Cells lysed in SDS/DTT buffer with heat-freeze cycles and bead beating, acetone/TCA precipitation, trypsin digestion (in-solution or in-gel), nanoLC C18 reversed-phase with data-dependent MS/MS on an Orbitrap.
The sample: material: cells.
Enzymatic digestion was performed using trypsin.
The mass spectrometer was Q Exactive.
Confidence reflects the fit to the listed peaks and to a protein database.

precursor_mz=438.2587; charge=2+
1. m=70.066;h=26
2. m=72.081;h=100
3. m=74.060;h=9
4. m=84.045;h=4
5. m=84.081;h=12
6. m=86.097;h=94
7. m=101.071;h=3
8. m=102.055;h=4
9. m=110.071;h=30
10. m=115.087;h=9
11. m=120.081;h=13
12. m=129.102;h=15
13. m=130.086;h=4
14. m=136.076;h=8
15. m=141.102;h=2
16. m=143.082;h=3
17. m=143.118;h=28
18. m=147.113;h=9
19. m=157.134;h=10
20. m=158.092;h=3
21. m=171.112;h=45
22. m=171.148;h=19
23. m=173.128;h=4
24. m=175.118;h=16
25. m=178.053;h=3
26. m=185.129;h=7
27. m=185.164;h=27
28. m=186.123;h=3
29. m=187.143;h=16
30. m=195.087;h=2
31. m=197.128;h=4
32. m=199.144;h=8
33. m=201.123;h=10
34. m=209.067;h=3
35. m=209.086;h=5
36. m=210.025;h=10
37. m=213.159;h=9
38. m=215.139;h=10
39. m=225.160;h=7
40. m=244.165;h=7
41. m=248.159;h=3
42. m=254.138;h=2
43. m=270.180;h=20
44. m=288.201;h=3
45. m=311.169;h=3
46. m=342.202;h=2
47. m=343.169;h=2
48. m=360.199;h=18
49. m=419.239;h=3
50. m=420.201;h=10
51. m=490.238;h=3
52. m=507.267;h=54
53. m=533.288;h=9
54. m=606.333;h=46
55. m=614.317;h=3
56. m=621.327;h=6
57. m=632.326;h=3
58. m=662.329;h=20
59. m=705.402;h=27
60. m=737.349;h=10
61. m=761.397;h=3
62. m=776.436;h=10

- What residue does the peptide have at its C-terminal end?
  Residue: arginine (R).

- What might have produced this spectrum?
  VAVVFGGAR
Assignment confidence: 0.99

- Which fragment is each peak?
  imm V 72.08
imm F 120.08
a2 143.12
y1-NH3 158.09
b2 171.11
int VV-CO 171.15
y1 175.12
int VV 199.14
y5++ 254.14
b3 270.18
y4-NH3 343.17
y4 360.20
y5-NH3 490.24
y5 507.27
y6 606.33
y7 705.40
y8 776.44

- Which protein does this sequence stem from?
  Short-chain dehydrogenase (RAM_40385, A0A9R0UD32), residues 10 to 18.

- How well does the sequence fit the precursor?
  Expected m/z 438.2585; deviation +0.4 ppm.

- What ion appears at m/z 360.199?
  It is y4 at m/z 360.199: the last 4 residues (GGAR), charge 1+.